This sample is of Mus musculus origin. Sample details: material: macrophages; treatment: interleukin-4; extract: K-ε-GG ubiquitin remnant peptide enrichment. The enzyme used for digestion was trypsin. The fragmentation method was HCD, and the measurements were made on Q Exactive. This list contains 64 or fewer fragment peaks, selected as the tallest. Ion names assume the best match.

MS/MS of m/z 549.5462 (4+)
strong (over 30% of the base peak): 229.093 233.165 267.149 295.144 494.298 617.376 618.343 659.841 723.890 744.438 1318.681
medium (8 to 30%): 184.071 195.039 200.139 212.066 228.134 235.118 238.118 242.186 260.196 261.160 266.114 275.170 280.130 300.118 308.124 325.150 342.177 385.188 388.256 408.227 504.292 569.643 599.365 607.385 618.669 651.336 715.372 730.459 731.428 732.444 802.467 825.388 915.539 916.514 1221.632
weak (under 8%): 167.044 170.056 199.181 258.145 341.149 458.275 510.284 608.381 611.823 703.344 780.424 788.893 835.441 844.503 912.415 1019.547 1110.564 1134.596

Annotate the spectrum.
y(2) 260.196
y(4) 494.298
y(5) 607.385
y(6) 744.438
y(8)^2+ 510.284
y(9) 1134.596
y(10) 1221.632
y(11) 1318.681
y(11)^2+ 659.841
y(12)^2+ 723.890
y(13)^2+ 780.424
y(14)^3+ 569.643
y(15)^3+ 618.669
b(2) 229.093
b(3) 342.177
y(2)-18 242.186
y(11)-17^2+ 651.336
y(12)-17^2+ 715.372
b(2)-17 212.066
b(3)-17 325.150
PSD internal 300.118
IFF internal 408.227

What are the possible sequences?
NNIFFIKPSDFQHLSFLK, confident, 99%
Another precursor seems to contribute: HPIGVLLNAITELQK/3 at m/z 549.33, with b(2) 235.118, y(2) 275.170, y(3) 388.256, b(5) 504.292, b(6) 617.376, y(5) 618.343, b(7) 730.459, y(6) 731.428, y(7) 802.467, b(8) 844.503, b(9) 915.539, y(8) 916.514